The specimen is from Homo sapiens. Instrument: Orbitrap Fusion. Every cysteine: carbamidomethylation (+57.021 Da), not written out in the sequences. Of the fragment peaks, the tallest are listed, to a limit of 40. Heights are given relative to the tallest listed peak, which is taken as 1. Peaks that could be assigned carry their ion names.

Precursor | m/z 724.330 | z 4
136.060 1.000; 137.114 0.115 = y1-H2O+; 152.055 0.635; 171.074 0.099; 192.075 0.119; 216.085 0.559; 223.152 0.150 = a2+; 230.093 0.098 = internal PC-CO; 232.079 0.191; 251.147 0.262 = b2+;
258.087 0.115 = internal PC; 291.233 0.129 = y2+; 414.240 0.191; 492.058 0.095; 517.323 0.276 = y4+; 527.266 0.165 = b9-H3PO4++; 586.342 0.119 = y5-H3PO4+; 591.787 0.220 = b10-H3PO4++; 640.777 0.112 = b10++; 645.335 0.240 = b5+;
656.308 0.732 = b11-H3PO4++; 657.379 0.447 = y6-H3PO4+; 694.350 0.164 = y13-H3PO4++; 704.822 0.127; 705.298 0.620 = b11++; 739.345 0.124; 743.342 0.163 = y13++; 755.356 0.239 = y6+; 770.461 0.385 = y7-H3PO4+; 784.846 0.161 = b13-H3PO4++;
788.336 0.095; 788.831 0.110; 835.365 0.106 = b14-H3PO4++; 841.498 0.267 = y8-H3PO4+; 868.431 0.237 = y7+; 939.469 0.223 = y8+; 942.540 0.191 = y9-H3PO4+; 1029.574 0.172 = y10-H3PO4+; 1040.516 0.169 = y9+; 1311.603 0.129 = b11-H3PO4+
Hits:
1) HIK(+8.01)EEPLS(+79.97)EEEPCTSTAIAS(+79.97)PEK(+8.01)K(+8.01) | 0.99
Modified residues: a heavy SILAC label on K3, phosphorylation on S8, phosphorylation on S20, a heavy SILAC label on K23 and a heavy SILAC label on K24
Molecular formula: C97[13C]18H190N24[15N]6O49P2S
Matched intensity: 66%
Cleavages seen: 10 of 23
Protein match: Nucleolar protein 58 (NOP58, Q9Y2X3)
Neutral mass: 2893.291 Da
Residues the ladder does not order: H1-I2, K3-E5, P6-E10, P12-S15, A19-S20, P21-E22